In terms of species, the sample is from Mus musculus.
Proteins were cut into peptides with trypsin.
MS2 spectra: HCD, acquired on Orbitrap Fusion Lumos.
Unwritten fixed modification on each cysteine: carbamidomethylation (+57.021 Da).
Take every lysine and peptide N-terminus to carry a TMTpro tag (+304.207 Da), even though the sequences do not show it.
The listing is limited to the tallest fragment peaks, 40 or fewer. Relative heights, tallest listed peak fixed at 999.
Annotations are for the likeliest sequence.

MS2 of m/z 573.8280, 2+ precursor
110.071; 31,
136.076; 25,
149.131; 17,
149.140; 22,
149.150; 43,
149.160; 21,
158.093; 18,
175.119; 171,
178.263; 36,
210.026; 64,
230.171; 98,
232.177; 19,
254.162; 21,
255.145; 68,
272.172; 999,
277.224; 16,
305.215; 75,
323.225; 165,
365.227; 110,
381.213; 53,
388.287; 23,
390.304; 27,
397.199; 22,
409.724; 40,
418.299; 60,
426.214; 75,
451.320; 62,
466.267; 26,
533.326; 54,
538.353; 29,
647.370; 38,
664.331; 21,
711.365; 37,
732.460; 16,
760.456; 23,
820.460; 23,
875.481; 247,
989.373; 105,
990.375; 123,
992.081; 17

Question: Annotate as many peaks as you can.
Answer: {"y1 +R": 175.119, "y2 +P": 272.172, "b1 +I": 418.299, "b2 +D": 533.326, "b3 +N": 647.370, "b4 +L": 760.456, "b5 +D": 875.481, "y1-17": 158.093, "y2-18": 254.162, "y2-17": 255.145, "a1": 390.304, "a4": 732.460, "intact tag": 305.215}

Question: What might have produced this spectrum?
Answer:
1. IDNLDPR: confident

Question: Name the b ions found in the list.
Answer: b1, b2, b3, b4 and b5.

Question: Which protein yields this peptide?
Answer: Constitutive coactivator of PPAR-gamma-like protein 1 (FAM120A, Q6A0A9), residues 757 to 763.